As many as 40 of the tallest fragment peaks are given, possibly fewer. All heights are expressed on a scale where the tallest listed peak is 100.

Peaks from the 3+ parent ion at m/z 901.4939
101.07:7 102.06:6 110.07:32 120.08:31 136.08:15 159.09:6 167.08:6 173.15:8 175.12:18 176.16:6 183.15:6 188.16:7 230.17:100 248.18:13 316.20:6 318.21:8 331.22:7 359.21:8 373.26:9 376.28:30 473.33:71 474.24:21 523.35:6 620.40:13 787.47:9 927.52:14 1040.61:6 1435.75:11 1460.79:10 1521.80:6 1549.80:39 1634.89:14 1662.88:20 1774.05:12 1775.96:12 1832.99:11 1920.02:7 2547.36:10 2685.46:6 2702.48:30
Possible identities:
1) [TMT6plex]-EDLC[Carbamidomethyl]TK[TMT6plex]TENLLGSYFPK[TMT6plex] (high, 99%)
Modified residues: a TMT 6/10/11-plex tag on the N-terminus, carbamidomethylation on C4, a TMT 6/10/11-plex tag on K6 and a TMT 6/10/11-plex tag on K17
Elemental formula: C113[13C]12H199N24[15N]3O36S
Calculated mass: 2701.4605 Da
Mass error: -0.2 ppm
Intensity explained: 72%
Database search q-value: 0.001
Fragment assignments:
y1 +K[TMT6plex]	376.28
y2 +P	473.33
y3 +F	620.40
y6 +GSY	927.52
y7 +L	1040.61
b1 +[TMT6plex]-E	359.21
b2 +D	474.24
b8	1435.75
b9 +N	1549.80
b10 +L	1662.88
b11 +L	1775.96
b12 +G	1832.99
b13 +S	1920.02
a1	331.22
a9	1521.80
a10	1634.89
p	2702.48
Imm-E	102.06
Imm-F	120.08
Imm-Y	136.08
intact tag	230.17

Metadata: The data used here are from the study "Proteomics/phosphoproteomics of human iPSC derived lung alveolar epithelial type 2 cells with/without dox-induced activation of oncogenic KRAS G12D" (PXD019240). The biological material was derived from Homo sapiens. Conditions of this sample: strain: iPSC line with NKX2-1 GFP and SFTPC tdTomato reporters; material: iPSC-derived alveolar epithelial type 2 cells; genotype: doxycycline-inducible KRAS G12D in AAVS1; extract: whole proteome; tmt mix: doxycycline vs vehicle. The digestion used trypsin. The mass spectrometer used for acquisition was Q Exactive HF-X. The software merged each recognised isotope cluster into one peak at charge 1.